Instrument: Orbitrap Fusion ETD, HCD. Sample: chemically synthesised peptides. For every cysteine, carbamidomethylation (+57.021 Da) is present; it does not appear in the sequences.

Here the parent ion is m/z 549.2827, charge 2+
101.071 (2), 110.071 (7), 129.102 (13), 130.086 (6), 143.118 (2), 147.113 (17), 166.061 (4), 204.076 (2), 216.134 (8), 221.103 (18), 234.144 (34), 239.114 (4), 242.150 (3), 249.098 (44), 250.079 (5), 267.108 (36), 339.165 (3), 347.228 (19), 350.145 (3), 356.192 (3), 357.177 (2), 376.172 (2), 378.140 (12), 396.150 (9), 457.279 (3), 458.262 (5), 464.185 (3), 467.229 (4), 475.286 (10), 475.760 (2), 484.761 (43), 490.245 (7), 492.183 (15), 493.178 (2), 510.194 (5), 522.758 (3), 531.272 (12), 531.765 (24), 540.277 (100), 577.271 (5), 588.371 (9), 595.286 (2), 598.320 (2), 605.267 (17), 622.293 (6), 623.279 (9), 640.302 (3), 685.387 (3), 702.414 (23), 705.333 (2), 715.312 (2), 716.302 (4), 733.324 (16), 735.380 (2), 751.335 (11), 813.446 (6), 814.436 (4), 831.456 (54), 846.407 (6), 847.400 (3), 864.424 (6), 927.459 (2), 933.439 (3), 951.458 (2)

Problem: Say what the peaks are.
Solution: 147.113 [y1]; 234.144 [y2]; 347.228 [y3]; 475.286 [y4]; 588.371 [y5]; 702.414 [y6]; 831.456 [y7]; 484.761 [y8++]; 267.108 [b2]; 396.150 [b3]; 510.194 [b4]; 623.279 [b5]; 751.335 [b6]; 376.172 [b6++]; 864.424 [b7]; 951.458 [b8]; 129.102 [y1-H2O]; 130.086 [y1-NH3]; 216.134 [y2-H2O]; 457.279 [y4-H2O]; 458.262 [y4-NH3]; 685.387 [y6-NH3]; 813.446 [y7-H2O]; 814.436 [y7-NH3]; 475.760 [y8-H2O++]; 249.098 [b2-H2O]; 378.140 [b3-H2O]; 492.183 [b4-H2O]; 605.267 [b5-H2O]; 733.324 [b6-H2O]; 846.407 [b7-H2O]; 847.400 [b7-NH3]; 933.439 [b8-H2O]; 467.229 [b8-H2O++]; 239.114 [a2]; 595.286 [a5]; 540.277 [precursor-H2O++]; 242.150 [internal LQ]; 339.165 [internal ENL-H2O]; 356.192 [internal NLQ]; 357.177 [internal ENL]; 101.071 [immonium Q]; 110.071 [immonium H]; 493.178 [b4-H2O M+1]

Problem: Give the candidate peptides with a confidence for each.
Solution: EHENLQLSK, 0.99

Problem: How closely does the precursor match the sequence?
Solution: The calculated m/z comes out at 549.2829, for an error of -0.4 ppm.